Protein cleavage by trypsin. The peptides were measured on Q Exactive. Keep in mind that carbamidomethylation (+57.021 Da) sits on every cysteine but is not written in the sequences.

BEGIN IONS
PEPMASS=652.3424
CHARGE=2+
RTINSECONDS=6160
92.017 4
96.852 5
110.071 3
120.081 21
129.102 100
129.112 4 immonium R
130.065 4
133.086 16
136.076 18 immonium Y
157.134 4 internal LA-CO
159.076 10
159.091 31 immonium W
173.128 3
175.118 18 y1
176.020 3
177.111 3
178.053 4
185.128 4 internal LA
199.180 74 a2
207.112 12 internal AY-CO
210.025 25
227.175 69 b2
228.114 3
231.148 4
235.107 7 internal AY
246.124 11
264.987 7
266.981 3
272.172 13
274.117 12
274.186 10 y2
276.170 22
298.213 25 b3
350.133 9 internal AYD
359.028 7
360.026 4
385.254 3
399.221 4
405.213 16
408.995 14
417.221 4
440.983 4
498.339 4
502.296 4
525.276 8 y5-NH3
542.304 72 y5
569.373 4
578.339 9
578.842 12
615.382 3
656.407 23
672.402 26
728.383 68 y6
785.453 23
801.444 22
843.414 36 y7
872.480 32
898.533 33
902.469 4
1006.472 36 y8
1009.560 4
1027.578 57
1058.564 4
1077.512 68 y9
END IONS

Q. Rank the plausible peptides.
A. {"LLAYDWPGNVR": "99%"}
Probable co-eluting peptide: FKELESALLPR/2 at m/z 651.87, with y2 272.172, b2 276.170, y3 385.254, b3 405.213, y4 498.339, y5 569.373, y6 656.407, y7 785.453, y8 898.533, y9 1027.578